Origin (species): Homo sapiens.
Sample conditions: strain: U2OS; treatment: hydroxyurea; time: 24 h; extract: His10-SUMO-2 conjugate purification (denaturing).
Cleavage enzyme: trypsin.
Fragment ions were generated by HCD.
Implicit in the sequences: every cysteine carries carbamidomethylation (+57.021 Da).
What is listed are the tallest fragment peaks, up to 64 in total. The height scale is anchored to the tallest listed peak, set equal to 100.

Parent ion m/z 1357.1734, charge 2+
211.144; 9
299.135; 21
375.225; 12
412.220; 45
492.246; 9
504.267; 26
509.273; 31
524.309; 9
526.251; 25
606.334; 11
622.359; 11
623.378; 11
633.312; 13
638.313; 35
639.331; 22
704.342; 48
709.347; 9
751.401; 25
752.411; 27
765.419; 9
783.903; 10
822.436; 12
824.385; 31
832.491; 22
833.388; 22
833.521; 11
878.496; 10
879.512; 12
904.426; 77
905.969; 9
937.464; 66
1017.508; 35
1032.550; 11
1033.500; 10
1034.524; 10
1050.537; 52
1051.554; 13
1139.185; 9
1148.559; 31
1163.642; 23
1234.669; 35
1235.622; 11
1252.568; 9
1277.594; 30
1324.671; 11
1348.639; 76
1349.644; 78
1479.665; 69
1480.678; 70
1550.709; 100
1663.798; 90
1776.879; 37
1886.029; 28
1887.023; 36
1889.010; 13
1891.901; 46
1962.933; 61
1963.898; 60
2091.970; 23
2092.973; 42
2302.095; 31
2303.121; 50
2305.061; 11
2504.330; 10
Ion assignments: 375.225 (y3), 504.267 (y4), 633.312 (y5), 704.342 (y6), 833.388 (y7), 904.426 (y8), 1017.508 (y9), 1148.559 (y10), 1277.594 (y11), 1348.639 (y12), 1479.665 (y13), 1550.709 (y14), 1663.798 (y15), 1776.879 (y16), 1891.901 (y17), 1962.933 (y18), 2091.970 (y19), 2302.095 (y21), 211.144 (b2), 412.220 (b4), 509.273 (b5), 622.359 (b6), 751.401 (b7), 822.436 (b8), 937.464 (b9), 1050.537 (b10), 1163.642 (b11), 1234.669 (b12), 492.246 (b5-NH3), 1032.550 (b10-H2O), 299.135 (int. PSN), 526.251 (int. PLEAD), 638.313 (int. PSNPLE), 639.331 (int. PLEADI), 1349.644 (y12+i), 1480.678 (y13+i), 2092.973 (y19+i)
First choice: IPSNPLEADILAMAEMIAEAEELDK
ID confidence: 0.99
Formula: C117H193N27O42S2
Calculated monoisotopic mass: 2712.3238 Da
Bonds covered: 20 of 24